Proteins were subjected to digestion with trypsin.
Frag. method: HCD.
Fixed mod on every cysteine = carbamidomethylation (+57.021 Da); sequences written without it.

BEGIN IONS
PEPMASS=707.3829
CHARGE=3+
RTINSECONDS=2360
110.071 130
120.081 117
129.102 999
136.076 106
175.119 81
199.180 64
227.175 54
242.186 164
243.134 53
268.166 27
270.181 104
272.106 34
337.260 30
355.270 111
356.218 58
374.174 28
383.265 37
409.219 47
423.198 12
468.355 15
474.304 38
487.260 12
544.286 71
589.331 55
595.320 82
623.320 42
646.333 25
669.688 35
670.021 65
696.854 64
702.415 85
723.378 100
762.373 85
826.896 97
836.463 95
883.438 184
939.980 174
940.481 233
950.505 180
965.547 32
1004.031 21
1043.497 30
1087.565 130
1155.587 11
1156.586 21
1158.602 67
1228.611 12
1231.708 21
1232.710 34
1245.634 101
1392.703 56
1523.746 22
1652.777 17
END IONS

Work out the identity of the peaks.
110.071,immonium H
120.081,immonium F
175.119,y1
199.180,IL-CO internal
227.175,IL internal
242.186,b2
243.134,LE internal
337.260,b3-H2O
355.270,b3
356.218,ILE internal
374.174,LEM internal
409.219,y3
468.355,b4
487.260,ILEM internal
544.286,y9(2+)
595.320,y5
623.320,y11(2+)
669.688,y17(3+)
670.021,y17(3+) M+1
696.854,y12(2+)
723.378,y6
762.373,y13(2+)
826.896,y14(2+)
836.463,y7
883.438,y15(2+)
939.980,y16(2+)
940.481,y16(2+) M+1
950.505,y8
1004.031,y17(2+)
1087.565,y9
1158.602,y10
1228.611,y11-NH3
1245.634,y11
1392.703,y12
1523.746,y13
1652.777,y14

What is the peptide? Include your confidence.
IKILEMFSAHNLQSVFSR
P(correct): 99%
Alternative assignments: none